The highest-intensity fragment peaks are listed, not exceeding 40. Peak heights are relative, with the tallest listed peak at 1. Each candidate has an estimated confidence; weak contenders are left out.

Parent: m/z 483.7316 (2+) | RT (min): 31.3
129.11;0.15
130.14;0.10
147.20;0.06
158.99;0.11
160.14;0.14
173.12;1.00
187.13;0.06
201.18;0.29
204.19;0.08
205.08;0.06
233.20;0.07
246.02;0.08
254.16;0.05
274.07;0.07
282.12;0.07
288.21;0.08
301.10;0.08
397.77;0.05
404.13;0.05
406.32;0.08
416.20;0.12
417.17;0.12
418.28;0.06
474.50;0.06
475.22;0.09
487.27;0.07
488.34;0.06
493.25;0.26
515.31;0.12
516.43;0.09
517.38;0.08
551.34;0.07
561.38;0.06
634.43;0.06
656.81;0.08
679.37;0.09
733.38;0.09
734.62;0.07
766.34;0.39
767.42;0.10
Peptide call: SLSWSSDGK
P(correct): 99%
Formula: C41H63N11O16; Mass error: +3.3 ppm; Explained intensity: 55%; Protein's organism: Methylorubrum extorquens
Interpreted peaks: {"173.12": "a2", "766.34": "y7", "201.18": "b2", "493.25": "y5", "129.11": "y1-H2O", "767.42": "y7 isotope", "679.37": "y6", "204.19": "y2", "288.21": "b3", "406.32": "y4", "147.20": "y1", "187.13": "y2-NH3", "561.38": "b5"}

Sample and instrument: The biological material was derived from Methylorubrum extorquens PA1. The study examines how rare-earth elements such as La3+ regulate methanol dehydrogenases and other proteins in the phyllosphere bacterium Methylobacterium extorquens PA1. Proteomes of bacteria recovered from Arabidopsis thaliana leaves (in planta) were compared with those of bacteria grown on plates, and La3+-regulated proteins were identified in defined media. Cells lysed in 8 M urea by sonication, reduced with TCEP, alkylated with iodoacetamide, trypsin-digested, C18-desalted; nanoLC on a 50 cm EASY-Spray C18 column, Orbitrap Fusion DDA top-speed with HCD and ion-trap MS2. Sample details: strain: PA1; material: bacterial cells. The peptides come from proteins digested with trypsin. Which instrument and fragmentation? Orbitrap Fusion and HCD. Fragment masses are of low resolution, good to about 0.5 m/z.